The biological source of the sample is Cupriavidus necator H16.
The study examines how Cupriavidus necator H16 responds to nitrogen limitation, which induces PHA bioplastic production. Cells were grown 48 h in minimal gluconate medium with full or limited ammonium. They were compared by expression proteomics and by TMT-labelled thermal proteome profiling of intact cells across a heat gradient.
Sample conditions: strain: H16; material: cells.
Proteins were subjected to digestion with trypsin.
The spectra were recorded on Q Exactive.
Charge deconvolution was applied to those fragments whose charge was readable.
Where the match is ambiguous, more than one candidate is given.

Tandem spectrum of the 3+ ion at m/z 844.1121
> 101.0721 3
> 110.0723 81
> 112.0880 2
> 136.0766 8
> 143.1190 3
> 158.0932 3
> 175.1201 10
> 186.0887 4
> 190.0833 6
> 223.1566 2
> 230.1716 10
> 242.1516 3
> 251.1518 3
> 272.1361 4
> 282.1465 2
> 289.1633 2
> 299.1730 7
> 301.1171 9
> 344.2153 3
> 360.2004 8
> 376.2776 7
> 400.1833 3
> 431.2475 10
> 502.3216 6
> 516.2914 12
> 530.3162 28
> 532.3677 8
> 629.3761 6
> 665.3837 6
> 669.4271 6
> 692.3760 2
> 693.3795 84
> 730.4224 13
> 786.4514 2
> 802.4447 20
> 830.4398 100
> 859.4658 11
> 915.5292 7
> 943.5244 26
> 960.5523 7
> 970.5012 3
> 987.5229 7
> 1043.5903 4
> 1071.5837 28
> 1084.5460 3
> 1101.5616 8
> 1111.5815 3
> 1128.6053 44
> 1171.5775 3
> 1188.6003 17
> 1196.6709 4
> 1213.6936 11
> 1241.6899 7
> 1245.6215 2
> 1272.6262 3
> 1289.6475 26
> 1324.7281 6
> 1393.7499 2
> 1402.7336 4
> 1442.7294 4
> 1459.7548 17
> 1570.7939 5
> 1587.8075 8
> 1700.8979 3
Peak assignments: 175.1201 -> y1 | 289.1633 -> y2 | 360.2004 -> y3 | 516.2914 -> y5 | 629.3761 -> y6 | 730.4224 -> y7 | 859.4658 -> y8 | 987.5229 -> y9 | 1101.5616 -> y10 | 1188.6003 -> y11 | 1289.6475 -> y12 | 1402.7336 -> y13 | 1459.7548 -> y14 | 1587.8075 -> y15 | 1700.8979 -> y16 | 344.2153 -> b1 | 431.2475 -> b2 | 530.3162 -> b3 | 693.3795 -> b4 | 830.4398 -> b5 | 943.5244 -> b6 | 1071.5837 -> b7 | 1128.6053 -> b8 | 1241.6899 -> b9 | 158.0932 -> y1-NH3 | 272.1361 -> y2-NH3 | 970.5012 -> y9-NH3 | 1084.5460 -> y10-NH3 | 1171.5775 -> y11-NH3 | 1272.6262 -> y12-NH3 | 1442.7294 -> y14-NH3 | 1570.7939 -> y15-NH3 | 1111.5815 -> b8-NH3 | 1324.7281 -> b10-H2O | 502.3216 -> a3 | 665.3837 -> a4 | 802.4447 -> a5 | 915.5292 -> a6 | 1043.5903 -> a7 | 1213.6936 -> a9 | 186.0887 -> int(QG) | 223.1566 -> int(HL-CO) | 242.1516 -> int(LQ) | 251.1518 -> int(HL) | 299.1730 -> int(LQG) | 101.0721 -> immonium Q | 110.0723 -> immonium H | 112.0880 -> immonium R-NH3 | 136.0766 -> immonium Y | 230.1716 -> intact tag
Call: (+229.16)-NSVYHLQGITSNQETIGVANR (confidence 0.99)
Modifications: a TMT 6/10/11-plex tag on the N-terminus | Monoisotopic mass: 2529.3139 Da | Explained intensity: 92% | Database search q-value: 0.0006 | Observed mass: 2529.314 Da | Order not shown by the fragments: G17-V18